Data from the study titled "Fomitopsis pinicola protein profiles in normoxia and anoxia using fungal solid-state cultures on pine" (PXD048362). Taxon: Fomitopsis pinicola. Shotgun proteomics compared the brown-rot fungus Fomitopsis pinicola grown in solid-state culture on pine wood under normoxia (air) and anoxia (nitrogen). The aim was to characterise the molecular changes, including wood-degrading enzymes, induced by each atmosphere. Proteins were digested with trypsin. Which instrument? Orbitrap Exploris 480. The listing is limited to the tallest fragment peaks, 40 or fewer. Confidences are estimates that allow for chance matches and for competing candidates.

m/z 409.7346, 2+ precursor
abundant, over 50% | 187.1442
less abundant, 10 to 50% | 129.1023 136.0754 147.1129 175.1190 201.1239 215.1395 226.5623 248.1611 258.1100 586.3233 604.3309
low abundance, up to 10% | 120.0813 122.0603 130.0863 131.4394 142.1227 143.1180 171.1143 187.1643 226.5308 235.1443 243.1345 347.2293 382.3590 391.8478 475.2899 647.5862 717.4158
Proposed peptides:
  TIEQVTK [0.99]
Mods: none; Molecular formula: C35H63N9O13; Calculated mass: 817.4545 Da; Backbone bonds with an ion: 6 of 6; Observed mass: 817.455 Da
Peak labels: 129.1023 -> y1-H2O; 130.0863 -> y1-NH3; 147.1129 -> y1; 187.1442 -> a2; 201.1239 -> int. VT; 215.1395 -> b2; 243.1345 -> int. IE; 248.1611 -> y2; 258.1100 -> int. EQ; 347.2293 -> y3; 475.2899 -> y4; 586.3233 -> y5-H2O; 604.3309 -> y5; 717.4158 -> y6